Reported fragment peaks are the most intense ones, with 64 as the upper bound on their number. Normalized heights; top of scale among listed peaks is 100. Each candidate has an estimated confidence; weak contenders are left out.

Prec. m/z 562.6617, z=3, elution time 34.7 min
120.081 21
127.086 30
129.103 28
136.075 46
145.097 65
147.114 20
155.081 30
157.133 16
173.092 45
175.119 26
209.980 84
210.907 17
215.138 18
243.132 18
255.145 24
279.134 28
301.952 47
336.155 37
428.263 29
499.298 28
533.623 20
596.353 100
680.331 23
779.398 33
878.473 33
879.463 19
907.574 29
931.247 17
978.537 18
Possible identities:
* TALEGAHVVVIPAGVPR 99%
Monoisotopic mass: 1684.9624 Da | Error: +0.5 ppm | Share of listed intensity explained: 53% | Bonds covered: 8 of 16 | Neutral mass: 1684.963 Da | Residues the ladder does not order: T1-A2, L3-H7, V10-I11, G14-P16
Peak identities: 145.097: a2; 155.081: b2-H2O; 173.092: b2; 175.119: y1; 215.138: int(LE-CO); 243.132: int(LE); 255.145: y2-NH3; 428.263: y4; 499.298: y5; 596.353: y6; 680.331: b7; 779.398: b8; 878.473: b9; 907.574: y9

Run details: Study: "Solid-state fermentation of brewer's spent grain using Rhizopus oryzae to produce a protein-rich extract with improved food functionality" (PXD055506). Species listed for the study: Hordeum vulgare and Rhizopus arrhizus. Conditions of this sample: treatment: solid-state fermentation with Rhizopus oryzae. The proteins were cleaved with trypsin. The fragmentation method was HCD, and the measurements were made on Q Exactive HF.